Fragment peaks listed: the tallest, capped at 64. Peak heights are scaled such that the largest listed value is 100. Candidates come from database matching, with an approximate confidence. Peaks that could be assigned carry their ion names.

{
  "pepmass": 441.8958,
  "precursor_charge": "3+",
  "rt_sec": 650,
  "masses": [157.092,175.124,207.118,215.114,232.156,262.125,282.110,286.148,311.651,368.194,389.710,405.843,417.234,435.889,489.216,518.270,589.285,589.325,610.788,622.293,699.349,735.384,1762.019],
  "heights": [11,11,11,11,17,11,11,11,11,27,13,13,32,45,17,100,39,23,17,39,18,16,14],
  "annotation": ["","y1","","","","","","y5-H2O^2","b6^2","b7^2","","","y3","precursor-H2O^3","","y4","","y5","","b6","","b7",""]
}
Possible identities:
1. TSHPAQLATQNR - 90%
PTMs: none
Share of listed intensity explained: 61%
Bonds covered: 5 of 11
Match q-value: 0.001
Protein's organism: Opisthorchis viverrini

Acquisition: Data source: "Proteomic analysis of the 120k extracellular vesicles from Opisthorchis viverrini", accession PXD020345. The sample was obtained from Opisthorchis viverrini. Recorded for this sample: material: 120k extracellular vesicles from adult worm excretory/secretory products; medium: RPMI 1640 with 1% glucose; extract: intravesicular cargo proteins (sonication release); fraction: gel slice 5. Proteins were cut into peptides with trypsin. Note that the instrument was TripleTOF 6600.